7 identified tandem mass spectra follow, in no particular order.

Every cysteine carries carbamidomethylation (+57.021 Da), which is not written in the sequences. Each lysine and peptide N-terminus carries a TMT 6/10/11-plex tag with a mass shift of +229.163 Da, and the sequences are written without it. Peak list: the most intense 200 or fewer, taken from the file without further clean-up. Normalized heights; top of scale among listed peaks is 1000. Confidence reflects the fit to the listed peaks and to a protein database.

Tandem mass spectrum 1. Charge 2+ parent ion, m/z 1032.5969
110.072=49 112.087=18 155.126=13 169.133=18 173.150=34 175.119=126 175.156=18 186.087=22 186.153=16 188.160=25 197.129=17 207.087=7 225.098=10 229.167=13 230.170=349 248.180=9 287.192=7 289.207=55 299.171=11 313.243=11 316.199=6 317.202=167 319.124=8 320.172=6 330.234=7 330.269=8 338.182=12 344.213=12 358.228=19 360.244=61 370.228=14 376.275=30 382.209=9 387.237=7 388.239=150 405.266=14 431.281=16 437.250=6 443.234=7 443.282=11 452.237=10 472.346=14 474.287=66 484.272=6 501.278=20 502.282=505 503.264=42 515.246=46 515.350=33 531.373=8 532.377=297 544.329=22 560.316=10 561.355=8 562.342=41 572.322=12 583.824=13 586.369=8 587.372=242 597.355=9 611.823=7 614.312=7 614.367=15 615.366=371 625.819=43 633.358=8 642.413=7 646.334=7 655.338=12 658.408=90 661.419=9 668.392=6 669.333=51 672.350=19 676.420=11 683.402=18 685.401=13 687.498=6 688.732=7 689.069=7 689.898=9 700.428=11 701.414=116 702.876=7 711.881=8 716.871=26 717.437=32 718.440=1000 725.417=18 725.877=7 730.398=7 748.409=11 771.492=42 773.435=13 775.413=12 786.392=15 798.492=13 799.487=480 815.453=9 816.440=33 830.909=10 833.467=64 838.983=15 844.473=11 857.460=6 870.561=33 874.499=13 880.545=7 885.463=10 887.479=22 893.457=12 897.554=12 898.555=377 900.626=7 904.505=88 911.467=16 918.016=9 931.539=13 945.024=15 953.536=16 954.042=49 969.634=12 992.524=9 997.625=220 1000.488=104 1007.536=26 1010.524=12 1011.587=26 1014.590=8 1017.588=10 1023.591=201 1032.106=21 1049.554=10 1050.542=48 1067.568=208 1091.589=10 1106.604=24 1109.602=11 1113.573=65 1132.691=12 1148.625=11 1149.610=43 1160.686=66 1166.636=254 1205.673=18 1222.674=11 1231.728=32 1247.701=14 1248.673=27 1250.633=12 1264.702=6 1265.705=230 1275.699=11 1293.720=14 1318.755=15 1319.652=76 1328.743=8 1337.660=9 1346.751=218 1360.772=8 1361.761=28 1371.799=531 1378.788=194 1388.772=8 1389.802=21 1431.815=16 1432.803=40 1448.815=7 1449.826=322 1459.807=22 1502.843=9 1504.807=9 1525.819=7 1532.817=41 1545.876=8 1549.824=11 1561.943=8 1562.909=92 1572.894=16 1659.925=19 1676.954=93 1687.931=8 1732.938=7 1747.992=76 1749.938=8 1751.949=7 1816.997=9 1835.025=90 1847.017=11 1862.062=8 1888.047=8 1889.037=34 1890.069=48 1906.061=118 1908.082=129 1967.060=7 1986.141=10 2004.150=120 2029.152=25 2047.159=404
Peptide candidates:
1. SANIALVVYADGEKR, probability 0.99
Mods: only the fixed ones; Calculated mass: 2063.1781 Da; Organism: Staphylococcus aureus; Order not shown by the fragments: none
Ions assigned: y4 718.440, b3 502.282, b6 799.487, b7 898.555, b4 615.366, intact tag 230.170, y11 1449.826, y2 532.377, y8 1166.636, a4 587.372, y9 1265.705, b8 997.625, b11 1346.751, y7 1067.568, precursor-H2O^2+ 1023.591, y10 1378.788, b1 317.202, b2 388.239, y1 175.119, y4-NH3 701.414, y13 1676.954, y12 1562.909, y6 904.505, y14 1747.992, a3 474.287, b9 1160.686, y5 833.467, a2 360.244, a1 289.207, b14 1890.069, y7-NH3 1050.542, y8-NH3 1149.610, a6 771.492, b13 1532.817, y11-NH3 1432.803, y5-NH3 816.440, a7 870.561, y2-NH3 515.350, b10 1231.728, y10-NH3 1361.761, y9-NH3 1248.673, internal GEK 544.329, y6-NH3 887.479, internal AN 186.087, y13-NH3 1659.925, R-NH3 immonium 112.087, y11^2+ 725.417, y11-H2O 1431.815, y13^2+ 838.983, a11 1318.755, y9-H2O 1247.701, b2-H2O 370.228, y8^2+ 583.824, y14^2+ 874.499, a8 969.634, a9 1132.691, internal ANI 299.171, y4-H2O 700.428, y8-H2O 1148.625, y7-H2O 1049.554, y3 661.419, y10^2+ 689.898, b4-H2O 597.355, y5-H2O 815.453, y9^2+ 633.358, y12-NH3 1545.876, y10-H2O 1360.772, b11-H2O 1328.743, b7-H2O 880.545, b5-H2O 668.392, b3-H2O 484.272

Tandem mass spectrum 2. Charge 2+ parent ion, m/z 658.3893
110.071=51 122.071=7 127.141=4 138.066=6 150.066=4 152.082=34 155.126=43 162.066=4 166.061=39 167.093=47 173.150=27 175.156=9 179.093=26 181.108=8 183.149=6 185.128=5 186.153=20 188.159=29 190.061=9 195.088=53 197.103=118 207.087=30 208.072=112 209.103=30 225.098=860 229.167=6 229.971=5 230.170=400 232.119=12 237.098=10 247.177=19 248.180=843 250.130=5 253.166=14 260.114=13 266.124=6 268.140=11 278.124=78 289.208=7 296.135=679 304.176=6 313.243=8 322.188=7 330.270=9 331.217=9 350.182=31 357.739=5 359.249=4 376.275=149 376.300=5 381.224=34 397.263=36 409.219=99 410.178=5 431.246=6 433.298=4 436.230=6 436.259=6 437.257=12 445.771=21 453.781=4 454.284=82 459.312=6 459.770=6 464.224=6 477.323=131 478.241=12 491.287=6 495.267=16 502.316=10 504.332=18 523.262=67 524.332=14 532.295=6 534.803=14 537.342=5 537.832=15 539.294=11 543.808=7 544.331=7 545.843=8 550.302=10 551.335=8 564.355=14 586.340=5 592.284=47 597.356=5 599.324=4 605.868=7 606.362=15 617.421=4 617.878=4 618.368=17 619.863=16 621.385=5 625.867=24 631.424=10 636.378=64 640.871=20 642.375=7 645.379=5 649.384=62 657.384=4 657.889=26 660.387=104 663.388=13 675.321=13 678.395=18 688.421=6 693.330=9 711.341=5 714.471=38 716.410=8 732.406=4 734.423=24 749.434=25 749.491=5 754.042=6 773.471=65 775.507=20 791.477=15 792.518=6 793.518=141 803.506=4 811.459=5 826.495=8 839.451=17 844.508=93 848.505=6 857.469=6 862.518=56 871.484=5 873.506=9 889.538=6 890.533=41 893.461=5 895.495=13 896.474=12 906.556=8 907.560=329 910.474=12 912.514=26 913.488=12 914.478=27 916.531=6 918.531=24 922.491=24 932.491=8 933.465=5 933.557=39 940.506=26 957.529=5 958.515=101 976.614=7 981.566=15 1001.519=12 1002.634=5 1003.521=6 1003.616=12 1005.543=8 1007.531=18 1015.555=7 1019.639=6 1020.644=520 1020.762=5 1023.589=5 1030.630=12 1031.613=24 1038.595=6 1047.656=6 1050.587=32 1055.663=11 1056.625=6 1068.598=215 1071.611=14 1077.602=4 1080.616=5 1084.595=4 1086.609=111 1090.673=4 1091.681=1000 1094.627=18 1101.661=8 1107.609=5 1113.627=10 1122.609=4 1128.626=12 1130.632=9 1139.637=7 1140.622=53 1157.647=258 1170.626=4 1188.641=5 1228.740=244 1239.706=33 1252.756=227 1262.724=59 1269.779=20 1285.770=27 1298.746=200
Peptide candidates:
1. SHALNSTK, probability 0.90
Mods: only the fixed ones; Calculated mass: 1314.7661 Da; Organism: Staphylococcus aureus; Order not shown by the fragments: S1-H2
Ions assigned: intact tag 230.170, y1 376.275, y2 477.323, y4-H2O 660.387, y6-H2O 844.508, y5-H2O 773.471, precursor-H2O^2+ 649.384, y6 862.518, H immonium 110.071, a7 912.514, b7 940.506, b7-H2O 922.491, y4 678.395, b6 839.451, y5 791.477, y7-H2O 981.566, y3 564.355, a1 289.208, y2-H2O 459.312, y7-H2O^2+ 491.287, a6 811.459, y1-NH3 359.249

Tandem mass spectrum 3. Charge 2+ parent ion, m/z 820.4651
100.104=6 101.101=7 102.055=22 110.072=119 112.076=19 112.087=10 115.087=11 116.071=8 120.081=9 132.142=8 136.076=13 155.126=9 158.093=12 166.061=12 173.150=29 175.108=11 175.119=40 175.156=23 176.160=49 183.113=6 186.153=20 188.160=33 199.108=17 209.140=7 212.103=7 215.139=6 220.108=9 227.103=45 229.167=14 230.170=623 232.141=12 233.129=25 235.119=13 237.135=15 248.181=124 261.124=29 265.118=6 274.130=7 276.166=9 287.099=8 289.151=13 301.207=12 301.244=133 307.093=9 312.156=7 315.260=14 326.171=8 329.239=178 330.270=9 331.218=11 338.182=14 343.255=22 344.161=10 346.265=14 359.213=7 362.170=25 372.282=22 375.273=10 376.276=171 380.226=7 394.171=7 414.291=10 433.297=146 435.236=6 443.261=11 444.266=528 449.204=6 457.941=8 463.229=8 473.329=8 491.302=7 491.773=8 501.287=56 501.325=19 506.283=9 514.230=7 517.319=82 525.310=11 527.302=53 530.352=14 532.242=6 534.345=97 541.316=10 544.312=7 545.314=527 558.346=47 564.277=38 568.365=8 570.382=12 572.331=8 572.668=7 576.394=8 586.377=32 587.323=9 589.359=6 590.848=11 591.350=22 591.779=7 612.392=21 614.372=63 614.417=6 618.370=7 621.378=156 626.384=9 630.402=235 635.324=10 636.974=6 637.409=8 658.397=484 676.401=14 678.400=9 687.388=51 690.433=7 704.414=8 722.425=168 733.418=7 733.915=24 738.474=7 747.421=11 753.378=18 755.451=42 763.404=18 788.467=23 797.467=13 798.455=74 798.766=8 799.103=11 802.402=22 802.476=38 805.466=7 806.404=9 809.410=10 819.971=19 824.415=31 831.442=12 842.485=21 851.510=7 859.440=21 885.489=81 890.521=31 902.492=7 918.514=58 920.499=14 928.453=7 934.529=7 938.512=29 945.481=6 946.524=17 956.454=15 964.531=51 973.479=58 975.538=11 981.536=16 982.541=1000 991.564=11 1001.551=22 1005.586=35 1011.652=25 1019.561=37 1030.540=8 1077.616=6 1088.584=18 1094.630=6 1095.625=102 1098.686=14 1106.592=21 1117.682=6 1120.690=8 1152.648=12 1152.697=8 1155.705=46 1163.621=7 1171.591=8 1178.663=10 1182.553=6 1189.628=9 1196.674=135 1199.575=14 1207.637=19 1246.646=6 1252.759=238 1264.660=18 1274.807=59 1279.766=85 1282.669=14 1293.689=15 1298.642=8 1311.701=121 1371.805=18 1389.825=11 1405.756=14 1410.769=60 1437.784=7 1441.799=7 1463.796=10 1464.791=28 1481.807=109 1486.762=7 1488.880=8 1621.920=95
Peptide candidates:
1. VDTLPYTSTGK, probability 0.90
Mods: only the fixed ones; Calculated mass: 1638.9234 Da; Order not shown by the fragments: none
Ions assigned: y7 982.541, intact tag 230.170, b2 444.266, b3 545.314, b4 658.397, a4 630.402, b1 329.239, y1 376.276, y5 722.425, y4 621.378, y2 433.297, y9 1196.674, a1 301.244, y10 1311.701, y8 1095.625, y3 534.345, a3 517.319, y6 885.489, b6 918.514, b3-H2O 527.302, y7-H2O 964.531, b5 755.451, b7 1019.561, a6 890.521, internal PY 261.124, internal PYT 362.170, internal PY-CO 233.129, b7-H2O 1001.551, b8 1106.592, b9 1207.637, b8-H2O 1088.584, b10 1264.660, y10-H2O 1293.689, Y immonium 136.076, a7 991.564, internal PYT-H2O 344.161, y9-H2O 1178.663, b9-H2O 1189.628, y7^2+ 491.773, y5-H2O 704.414, internal PYTS 449.204, y8-H2O 1077.616, internal TL 215.139, internal YT 265.118, b10-H2O 1246.646

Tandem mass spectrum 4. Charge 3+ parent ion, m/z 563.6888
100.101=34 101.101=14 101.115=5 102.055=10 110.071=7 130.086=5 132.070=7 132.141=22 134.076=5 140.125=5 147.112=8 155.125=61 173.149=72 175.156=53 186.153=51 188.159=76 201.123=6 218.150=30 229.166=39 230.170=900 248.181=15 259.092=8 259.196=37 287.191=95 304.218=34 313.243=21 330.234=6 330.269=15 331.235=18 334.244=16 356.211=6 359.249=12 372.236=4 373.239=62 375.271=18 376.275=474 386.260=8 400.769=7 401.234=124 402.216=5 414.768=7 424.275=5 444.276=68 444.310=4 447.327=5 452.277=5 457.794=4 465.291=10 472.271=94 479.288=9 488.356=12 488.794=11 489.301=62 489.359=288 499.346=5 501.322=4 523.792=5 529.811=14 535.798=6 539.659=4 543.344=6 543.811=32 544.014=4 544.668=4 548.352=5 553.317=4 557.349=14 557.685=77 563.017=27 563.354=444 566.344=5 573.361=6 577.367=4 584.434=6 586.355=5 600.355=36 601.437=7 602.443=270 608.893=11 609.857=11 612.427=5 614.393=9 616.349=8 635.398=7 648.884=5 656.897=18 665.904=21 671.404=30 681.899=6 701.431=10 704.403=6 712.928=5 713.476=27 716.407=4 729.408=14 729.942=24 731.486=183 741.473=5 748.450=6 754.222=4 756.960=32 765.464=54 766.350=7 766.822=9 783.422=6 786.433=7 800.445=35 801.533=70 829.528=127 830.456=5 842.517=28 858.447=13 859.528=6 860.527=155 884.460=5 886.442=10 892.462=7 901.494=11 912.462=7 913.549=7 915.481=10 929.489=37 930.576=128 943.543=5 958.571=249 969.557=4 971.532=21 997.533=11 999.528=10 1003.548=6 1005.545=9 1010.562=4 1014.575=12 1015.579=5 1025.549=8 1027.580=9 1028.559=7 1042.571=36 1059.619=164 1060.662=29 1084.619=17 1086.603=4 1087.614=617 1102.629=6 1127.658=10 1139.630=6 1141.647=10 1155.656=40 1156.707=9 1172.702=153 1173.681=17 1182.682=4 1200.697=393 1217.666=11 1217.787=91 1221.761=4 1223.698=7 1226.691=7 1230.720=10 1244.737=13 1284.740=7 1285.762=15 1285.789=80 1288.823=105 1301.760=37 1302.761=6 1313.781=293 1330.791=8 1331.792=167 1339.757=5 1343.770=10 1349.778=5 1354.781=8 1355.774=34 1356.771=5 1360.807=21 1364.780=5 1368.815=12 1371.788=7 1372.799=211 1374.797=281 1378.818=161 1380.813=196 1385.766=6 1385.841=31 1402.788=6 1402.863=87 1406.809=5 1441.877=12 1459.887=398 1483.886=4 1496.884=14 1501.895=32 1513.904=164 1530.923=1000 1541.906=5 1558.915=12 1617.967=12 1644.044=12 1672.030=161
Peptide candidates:
1. GNAKEELLK, probability 0.99
Mods: only the fixed ones; Calculated mass: 1688.0441 Da; Order not shown by the fragments: none
Ions assigned: intact tag 230.170, b6 1087.614, y1 376.275, b7 1200.697, b8 1313.781, y2 489.359, y3 602.443, b5 958.571, y4 731.486, a6 1059.619, y5 860.527, a7 1172.702, a5 930.576, b4 829.528, b2 401.234, y7 1288.823, b1 287.191, b3 472.271, y6 1217.787, y8 1402.863, a8 1285.789, precursor-H2O^3+ 557.685, a4 801.533, a3 444.276, a2 373.239, a1 259.196, y8-NH3 1385.841, y5-H2O 842.517, y4-H2O 713.476, y1-NH3 359.249, E immonium 102.055, internal KEE 616.349, internal EE 259.092, b6-NH3^2+ 535.798, y3-H2O 584.434, internal NAK 543.344, b8-NH3^2+ 648.884, b7-H2O 1182.682

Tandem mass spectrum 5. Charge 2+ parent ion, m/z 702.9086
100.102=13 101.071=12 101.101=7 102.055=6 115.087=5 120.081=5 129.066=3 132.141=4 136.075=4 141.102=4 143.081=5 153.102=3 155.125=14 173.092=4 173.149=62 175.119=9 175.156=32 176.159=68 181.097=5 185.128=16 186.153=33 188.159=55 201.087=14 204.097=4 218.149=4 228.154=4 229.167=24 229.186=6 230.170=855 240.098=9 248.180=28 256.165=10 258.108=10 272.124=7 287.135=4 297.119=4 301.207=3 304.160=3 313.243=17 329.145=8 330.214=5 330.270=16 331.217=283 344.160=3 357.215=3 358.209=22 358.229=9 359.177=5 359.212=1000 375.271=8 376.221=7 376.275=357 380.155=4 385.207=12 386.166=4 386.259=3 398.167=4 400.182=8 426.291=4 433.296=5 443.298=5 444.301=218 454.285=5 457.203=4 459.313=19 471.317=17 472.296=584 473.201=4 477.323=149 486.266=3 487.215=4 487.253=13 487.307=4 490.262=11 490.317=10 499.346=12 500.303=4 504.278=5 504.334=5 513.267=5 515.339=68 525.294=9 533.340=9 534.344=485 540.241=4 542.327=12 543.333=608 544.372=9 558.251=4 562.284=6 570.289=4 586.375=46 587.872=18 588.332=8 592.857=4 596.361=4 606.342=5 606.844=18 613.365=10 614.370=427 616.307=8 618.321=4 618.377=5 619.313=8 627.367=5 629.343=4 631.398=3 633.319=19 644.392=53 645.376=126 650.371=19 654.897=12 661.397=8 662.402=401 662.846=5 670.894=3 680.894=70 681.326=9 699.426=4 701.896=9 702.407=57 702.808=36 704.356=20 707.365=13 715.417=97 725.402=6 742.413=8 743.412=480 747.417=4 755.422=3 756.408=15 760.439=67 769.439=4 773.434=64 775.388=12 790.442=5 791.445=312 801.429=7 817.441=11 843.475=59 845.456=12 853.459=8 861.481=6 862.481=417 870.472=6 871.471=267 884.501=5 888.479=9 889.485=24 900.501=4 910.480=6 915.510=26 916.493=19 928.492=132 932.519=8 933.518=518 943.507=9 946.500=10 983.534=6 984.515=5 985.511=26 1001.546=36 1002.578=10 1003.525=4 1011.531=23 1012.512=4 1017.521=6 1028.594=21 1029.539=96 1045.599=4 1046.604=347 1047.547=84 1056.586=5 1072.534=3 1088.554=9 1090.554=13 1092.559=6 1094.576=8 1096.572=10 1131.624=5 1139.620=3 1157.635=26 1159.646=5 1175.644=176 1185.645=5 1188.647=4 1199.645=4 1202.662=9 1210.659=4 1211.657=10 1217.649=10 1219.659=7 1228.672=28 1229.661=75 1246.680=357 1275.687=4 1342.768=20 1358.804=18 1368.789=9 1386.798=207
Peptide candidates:
1. EIAAEQGTK, probability 0.99
Mods: only the fixed ones; Calculated mass: 1403.8026 Da; Order not shown by the fragments: none
Ions assigned: b1 359.212, intact tag 230.170, b3 543.333, b2 472.296, y7 933.518, y3 534.344, b5 743.412, b4 614.370, y6 862.481, y4 662.402, y1 376.275, y8 1046.604, y5 791.445, a1 331.217, b6 871.471, a2 444.301, y2 477.323, b7 928.492, y4-NH3 645.376, a5 715.417, b8 1029.539, a3 515.339, y5-H2O 773.434, a6 843.475, y4-H2O 644.392, a4 586.375, a8 1001.546, y7-H2O 915.510, b8-H2O 1011.531, y8-H2O 1028.594, y2-H2O 459.313, y7-NH3 916.493, internal IA 185.128, internal AE 201.087, Q immonium 101.071, internal IAAE 385.207, y6-NH3 845.456, internal EQ 258.108, internal IAA 256.165, internal EQ-H2O 240.098, internal AAEQ 400.182, internal AEQ 329.145, b6-H2O 853.459, internal AAE 272.124, E immonium 102.055, b5-H2O 725.402, b7-H2O 910.480, b2-H2O 454.285, internal AA 143.081, internal AA-CO 115.087, b4-H2O 596.361, a7 900.501, internal AEQG 386.166, b8-NH3 1012.512, internal QGT 287.135, internal AE-CO 173.092

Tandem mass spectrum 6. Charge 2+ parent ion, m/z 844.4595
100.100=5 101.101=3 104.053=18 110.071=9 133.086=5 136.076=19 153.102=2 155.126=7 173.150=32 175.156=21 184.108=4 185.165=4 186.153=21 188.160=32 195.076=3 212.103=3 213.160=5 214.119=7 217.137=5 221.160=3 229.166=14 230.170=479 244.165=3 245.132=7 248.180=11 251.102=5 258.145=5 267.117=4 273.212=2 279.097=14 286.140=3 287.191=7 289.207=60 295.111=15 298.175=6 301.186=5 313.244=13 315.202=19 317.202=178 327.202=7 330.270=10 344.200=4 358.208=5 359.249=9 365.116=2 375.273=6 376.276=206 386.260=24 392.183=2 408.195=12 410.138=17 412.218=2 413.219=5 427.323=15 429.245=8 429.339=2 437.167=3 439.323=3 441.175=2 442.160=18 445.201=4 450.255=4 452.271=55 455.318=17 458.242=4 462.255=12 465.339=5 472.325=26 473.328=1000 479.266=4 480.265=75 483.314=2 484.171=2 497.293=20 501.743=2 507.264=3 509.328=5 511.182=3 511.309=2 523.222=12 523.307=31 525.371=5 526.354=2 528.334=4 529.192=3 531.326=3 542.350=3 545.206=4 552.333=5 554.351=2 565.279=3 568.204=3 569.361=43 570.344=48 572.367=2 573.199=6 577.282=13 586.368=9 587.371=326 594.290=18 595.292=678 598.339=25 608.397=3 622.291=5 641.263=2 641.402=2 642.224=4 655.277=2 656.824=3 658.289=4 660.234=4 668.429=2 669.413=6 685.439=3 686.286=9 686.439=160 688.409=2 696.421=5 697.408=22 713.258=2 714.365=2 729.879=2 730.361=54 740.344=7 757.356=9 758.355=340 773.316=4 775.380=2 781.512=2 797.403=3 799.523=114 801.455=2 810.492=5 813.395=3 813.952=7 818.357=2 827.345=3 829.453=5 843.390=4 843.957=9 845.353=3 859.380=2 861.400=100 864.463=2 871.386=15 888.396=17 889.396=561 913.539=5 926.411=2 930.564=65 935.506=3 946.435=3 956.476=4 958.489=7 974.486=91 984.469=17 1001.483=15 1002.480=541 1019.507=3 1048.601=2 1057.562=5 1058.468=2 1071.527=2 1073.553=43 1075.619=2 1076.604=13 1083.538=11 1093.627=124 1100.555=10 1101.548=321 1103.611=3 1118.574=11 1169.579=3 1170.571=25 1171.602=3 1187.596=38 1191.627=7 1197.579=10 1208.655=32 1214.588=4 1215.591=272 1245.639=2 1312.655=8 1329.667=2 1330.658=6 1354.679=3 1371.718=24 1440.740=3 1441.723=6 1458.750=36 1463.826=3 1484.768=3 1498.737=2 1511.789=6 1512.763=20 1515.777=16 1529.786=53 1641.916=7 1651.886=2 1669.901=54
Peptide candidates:
1. SYDYMLVNPK, probability 0.99
Mods: only the fixed ones; Calculated mass: 1686.9057 Da; Order not shown by the fragments: none
Ions assigned: y2 473.328, b3 595.292, b5 889.396, b6 1002.480, intact tag 230.170, b4 758.355, y3 587.371, b7 1101.548, b8 1215.591, y1 376.276, b1 317.202, y4 686.439, y7 1093.627, y5 799.523, a5 861.400, a6 974.486, b2 480.265, y6 930.564, a1 289.207, a2 452.271, a4 730.361, y3-NH3 570.344, a7 1073.553, y3-H2O 569.361, a8 1187.596, y8 1208.655, y9 1371.718, Y immonium 136.076, internal YDY 442.160, M immonium 104.053, b6-H2O 984.469, internal DYM 410.138, y2-H2O 455.318, internal YM 295.111, b5-H2O 871.386, internal YD 279.097, b3-H2O 577.282, y7-NH3 1076.604, internal DYML 523.222, internal YML 408.195, b2-H2O 462.255, b7-H2O 1083.538, b8-H2O 1197.579, y1-NH3 359.249, b9 1312.655, internal ML 245.132, y8-NH3 1191.627, internal VN 214.119, b4-H2O 740.344, internal LVN 327.202, internal YDYM 573.199, y4-NH3 669.413, y6-NH3 913.539, internal YD-CO 251.102, internal ML-CO 217.137, internal LV 213.160, internal MLV 344.200, internal LV-CO 185.165, internal MLVN 458.242, internal NP-CO 184.108, internal YM-CO 267.117, internal NP 212.103, internal YMLV 507.264, y9-NH3 1354.679, y4-H2O 668.429

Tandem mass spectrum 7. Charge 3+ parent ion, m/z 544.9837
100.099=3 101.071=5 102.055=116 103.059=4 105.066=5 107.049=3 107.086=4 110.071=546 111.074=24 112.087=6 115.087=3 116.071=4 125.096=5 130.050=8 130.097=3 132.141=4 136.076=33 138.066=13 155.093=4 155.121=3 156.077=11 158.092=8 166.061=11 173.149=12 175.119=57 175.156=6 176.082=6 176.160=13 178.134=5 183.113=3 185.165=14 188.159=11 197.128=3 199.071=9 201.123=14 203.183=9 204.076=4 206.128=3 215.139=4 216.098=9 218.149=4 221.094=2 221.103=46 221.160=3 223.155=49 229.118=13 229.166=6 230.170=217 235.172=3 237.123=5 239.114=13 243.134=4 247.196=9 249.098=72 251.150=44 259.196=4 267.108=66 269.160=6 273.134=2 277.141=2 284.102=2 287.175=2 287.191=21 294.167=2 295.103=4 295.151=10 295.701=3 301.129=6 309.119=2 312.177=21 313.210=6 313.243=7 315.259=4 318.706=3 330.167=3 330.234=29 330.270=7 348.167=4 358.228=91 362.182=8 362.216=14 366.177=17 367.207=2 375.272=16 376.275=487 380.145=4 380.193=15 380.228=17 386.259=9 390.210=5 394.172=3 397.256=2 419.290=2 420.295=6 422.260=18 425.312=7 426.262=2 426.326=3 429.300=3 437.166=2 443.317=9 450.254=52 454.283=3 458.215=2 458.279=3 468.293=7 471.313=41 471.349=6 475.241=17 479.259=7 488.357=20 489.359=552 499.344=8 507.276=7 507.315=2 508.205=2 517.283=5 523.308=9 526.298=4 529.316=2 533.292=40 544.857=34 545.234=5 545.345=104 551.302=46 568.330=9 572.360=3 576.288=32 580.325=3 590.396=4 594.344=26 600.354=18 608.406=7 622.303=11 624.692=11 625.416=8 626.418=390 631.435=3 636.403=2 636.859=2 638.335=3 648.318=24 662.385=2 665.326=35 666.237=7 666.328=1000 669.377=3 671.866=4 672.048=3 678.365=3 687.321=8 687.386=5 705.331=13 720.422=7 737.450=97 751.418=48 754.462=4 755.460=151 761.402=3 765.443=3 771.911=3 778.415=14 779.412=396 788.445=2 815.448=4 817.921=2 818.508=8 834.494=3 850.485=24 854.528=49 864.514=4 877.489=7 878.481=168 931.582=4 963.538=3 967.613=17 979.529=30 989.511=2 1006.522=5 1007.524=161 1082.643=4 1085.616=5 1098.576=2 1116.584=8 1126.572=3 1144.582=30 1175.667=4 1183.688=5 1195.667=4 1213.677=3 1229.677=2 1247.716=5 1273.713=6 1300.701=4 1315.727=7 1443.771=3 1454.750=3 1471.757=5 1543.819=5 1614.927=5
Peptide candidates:
1. GYTDIVEHLK, probability 0.99
Mods: only the fixed ones; Calculated mass: 1631.9289 Da; Organism: Staphylococcus aureus; Order not shown by the fragments: none
Ions assigned: b4 666.328, y2 489.359, H immonium 110.071, y1 376.275, b5 779.412, y3 626.418, intact tag 230.170, b6 878.481, b7 1007.524, y4 755.460, E immonium 102.055, y4-H2O 737.450, internal EH-H2O 249.098, internal EH 267.108, b2 450.254, y5 854.528, internal HL-CO 223.155, a5 751.418, b3 551.302, internal HL 251.150, b3-H2O 533.292, Y immonium 136.076, b8 1144.582, a7 979.529, a6 850.485, b4-H2O 648.318, H immonium isotope 111.074, b1 287.191, a2 422.260, y6 967.613, internal VEH 366.177, internal EHL 380.193, internal DI-CO 201.123, internal EH-CO 239.114, internal DI 229.118, a3 523.308, a8 1116.584, internal EHL-H2O 362.182, y3-H2O 608.406, internal IVEH 479.259, y2-H2O 471.349, y8 1183.688, internal VEH-H2O 348.167, E immonium isotope 103.059, internal YTD 380.145, a1 259.196, y7 1082.643, a4 638.335, internal TDI 330.167, b5-H2O 761.402, b8-H2O 1126.572, b7-H2O 989.511

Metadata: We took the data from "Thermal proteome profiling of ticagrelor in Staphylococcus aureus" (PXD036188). Organism: Staphylococcus aureus. Two-dimensional thermal proteome profiling (temperature and ticagrelor concentration) was used to find proteins whose stability or abundance changes when Staphylococcus aureus lysate or live cells are exposed to the antiplatelet drug ticagrelor. This was part of a study of drug combinations in Gram-positive bacteria, where ticagrelor synergised with cationic antibiotics. Proteolysis: trypsin. Instrument for these spectra: Q Exactive.